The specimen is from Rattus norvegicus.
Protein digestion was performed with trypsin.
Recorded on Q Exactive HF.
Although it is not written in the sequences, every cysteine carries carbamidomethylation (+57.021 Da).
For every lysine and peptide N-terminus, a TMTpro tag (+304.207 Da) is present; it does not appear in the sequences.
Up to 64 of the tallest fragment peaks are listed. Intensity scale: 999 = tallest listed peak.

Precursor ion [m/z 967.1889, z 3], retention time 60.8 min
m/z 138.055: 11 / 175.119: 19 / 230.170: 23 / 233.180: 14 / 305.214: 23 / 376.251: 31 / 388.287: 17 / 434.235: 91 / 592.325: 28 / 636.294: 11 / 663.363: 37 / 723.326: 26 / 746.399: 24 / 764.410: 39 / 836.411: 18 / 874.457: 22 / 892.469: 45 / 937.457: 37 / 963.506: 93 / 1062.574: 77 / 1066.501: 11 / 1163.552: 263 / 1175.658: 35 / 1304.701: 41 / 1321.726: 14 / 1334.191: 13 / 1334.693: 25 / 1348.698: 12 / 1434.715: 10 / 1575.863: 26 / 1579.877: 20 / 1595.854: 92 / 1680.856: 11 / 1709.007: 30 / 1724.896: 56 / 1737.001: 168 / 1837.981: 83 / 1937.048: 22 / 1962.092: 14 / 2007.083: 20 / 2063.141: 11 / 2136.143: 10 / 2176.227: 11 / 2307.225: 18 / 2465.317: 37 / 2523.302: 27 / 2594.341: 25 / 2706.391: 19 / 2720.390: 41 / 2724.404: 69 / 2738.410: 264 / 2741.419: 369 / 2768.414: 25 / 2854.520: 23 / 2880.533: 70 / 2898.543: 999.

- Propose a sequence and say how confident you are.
  ASEATQAVLEKPETLSSDASTR - secure, 99%

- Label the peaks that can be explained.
  y11 1163.552
b11 1737.001
b7 963.506
y12 1595.854
y4 434.235
y14 1837.981
b8 1062.574
y13 1724.896
b6 892.469
b10 1304.701
b5 764.410
b4 663.363
y9 937.457
b9 1175.658
b1 376.251
a11 1709.007
b3 592.325
y7 723.326
b5-H2O 746.399
cleaved tag 305.214
y15 1937.048
b6-H2O 874.457
y1 175.119
y8 836.411
y10 1066.501
y6 636.294
y17 2136.143

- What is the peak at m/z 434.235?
  The peak at m/z 434.235 comes from y4, that is, the last 4 residues (ASTR), charge 1+.

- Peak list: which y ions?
  y1, y4, y6, y7, y8, y9, y10, y11, y12, y13, y14, y15 and y17.